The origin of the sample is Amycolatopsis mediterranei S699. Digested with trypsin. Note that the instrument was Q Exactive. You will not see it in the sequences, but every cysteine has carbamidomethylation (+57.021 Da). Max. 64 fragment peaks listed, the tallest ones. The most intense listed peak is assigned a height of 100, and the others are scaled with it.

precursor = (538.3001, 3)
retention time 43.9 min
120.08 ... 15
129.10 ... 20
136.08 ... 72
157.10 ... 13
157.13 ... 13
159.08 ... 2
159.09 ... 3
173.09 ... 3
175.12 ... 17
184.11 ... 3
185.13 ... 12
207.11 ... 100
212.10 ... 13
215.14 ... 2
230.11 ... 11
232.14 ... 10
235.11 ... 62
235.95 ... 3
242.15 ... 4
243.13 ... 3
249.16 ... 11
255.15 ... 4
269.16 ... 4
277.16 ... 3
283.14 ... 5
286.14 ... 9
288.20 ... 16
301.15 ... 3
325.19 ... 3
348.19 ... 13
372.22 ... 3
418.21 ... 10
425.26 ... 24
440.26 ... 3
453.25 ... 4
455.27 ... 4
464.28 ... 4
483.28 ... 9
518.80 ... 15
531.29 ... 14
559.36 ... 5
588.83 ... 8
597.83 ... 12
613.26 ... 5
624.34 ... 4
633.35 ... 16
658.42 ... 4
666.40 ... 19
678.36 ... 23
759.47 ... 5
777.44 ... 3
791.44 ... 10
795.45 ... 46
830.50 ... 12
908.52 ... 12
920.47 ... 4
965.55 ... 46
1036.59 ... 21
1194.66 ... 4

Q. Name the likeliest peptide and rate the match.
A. AYLAGTAGLEQLHLR
Match probability: 99%
Also possible: none

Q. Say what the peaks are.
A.
136.08  Y immonium
157.13  int(LA-CO)
159.08  int(GT)
173.09  int(TA)
175.12  y1
185.13  int(LA)
207.11  a2
212.10  int(AGT-H2O)
215.14  int(LE-CO)
230.11  int(AGT)
235.11  b2
242.15  int(QL)
243.13  int(LE)
249.16  int(YL-CO)
277.16  int(YL)
288.20  y2
301.15  int(AGTA)
325.19  y5-NH3^2+
348.19  b3
425.26  y3
483.28  y8^2+
518.80  y9^2+
588.83  y11-H2O^2+
597.83  y11^2+
624.34  y12-H2O^2+
633.35  y12^2+
666.40  y5
777.44  y6-H2O
795.45  y6
908.52  y7
965.55  y8
1036.59  y9
1194.66  y11
Likely interfering peptide: GVEIFLADGR [z=2] - b2 157.10, y2 232.14, b3 286.14, y4 418.21, y5 531.29, y6 678.36, y7 791.44